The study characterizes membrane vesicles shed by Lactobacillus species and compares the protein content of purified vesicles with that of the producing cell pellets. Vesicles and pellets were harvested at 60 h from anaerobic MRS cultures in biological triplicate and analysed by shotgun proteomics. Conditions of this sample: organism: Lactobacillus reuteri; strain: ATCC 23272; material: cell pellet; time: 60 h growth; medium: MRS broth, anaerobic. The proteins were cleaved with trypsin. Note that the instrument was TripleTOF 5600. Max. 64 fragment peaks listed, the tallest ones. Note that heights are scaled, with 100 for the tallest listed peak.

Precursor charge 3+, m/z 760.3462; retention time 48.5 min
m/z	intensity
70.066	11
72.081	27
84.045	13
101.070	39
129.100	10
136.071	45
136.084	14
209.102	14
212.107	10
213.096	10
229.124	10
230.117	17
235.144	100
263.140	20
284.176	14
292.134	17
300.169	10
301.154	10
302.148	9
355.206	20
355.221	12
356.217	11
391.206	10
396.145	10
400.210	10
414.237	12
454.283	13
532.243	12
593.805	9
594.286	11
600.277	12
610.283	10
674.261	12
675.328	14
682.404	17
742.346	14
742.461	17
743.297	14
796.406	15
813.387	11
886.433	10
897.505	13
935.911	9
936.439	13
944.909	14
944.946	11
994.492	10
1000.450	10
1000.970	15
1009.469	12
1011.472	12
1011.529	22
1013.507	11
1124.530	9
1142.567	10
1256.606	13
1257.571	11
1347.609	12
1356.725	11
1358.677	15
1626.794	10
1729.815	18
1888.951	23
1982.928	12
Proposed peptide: VYQTGSGTQTNMNTNEVVAHK
Match probability: 99%
Molecular formula: C94H151N29O35S | Calculated mass: 2278.0648 Da | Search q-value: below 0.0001 | From protein: Fumarate hydratase class II (fumC, A5VLQ2) | Residues: 95-115 | Precursor neutral mass: 2278.017 Da
Peak identities:
- y2, 284.176
- y3, 355.206
- y4, 454.283
- y6, 682.404
- y7, 796.406
- y8, 897.505
- y9, 1011.529
- y10, 1142.567
- y11, 1256.606
- y18, 1888.951
- y18++, 944.946
- b2, 263.140
- b3, 391.206
- y1-H2O, 129.100
- y9-NH3, 994.492
- y10-H2O, 1124.530
- y15-NH3, 1626.794
- y15-H2O++, 813.387
- y18-H2O++, 935.911
- y18-NH3++, 936.439
- y19-NH3++, 1000.450
- b5-NH3, 532.243
- b7-H2O, 675.328
- a2, 235.144
- AH internal, 209.102
- QT-H2O internal, 212.107
- EV internal, 229.124
- QT internal, 230.117
- YQ internal, 292.134
- V immonium, 72.081
- E-H2O immonium, 84.045
- Q immonium, 101.070